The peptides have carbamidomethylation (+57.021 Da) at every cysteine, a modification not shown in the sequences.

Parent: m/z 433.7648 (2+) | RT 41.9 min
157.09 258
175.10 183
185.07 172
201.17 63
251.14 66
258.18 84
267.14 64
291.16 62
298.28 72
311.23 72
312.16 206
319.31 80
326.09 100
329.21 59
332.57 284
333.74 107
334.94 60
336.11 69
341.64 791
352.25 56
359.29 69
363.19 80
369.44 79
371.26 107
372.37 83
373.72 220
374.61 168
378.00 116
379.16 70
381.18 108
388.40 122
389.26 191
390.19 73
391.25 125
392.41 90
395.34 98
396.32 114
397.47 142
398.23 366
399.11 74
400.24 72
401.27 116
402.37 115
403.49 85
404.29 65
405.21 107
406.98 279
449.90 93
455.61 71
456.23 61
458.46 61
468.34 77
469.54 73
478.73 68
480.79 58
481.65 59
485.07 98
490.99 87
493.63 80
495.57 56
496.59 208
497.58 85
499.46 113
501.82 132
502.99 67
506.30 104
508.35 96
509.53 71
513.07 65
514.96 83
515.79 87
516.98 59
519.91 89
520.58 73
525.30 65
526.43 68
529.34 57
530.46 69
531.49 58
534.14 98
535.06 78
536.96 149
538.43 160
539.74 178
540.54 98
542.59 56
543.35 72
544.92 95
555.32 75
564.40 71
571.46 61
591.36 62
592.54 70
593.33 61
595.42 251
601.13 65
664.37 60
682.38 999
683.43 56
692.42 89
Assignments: -
Putative peptide: not identified
Precursor neutral mass: 865.515 Da

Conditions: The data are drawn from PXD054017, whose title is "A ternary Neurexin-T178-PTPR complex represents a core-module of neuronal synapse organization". Species in the dataset: Mus musculus and Rattus norvegicus. Recorded for this sample: material: brain membrane fraction; treatment: affinity purification with anti-NRX1-3; method: Orbitrap Elite, CID top10. Peptides were generated by digestion with trypsin. Fragmentation technique: CID. Fragment masses are of low resolution, good to about 0.5 m/z.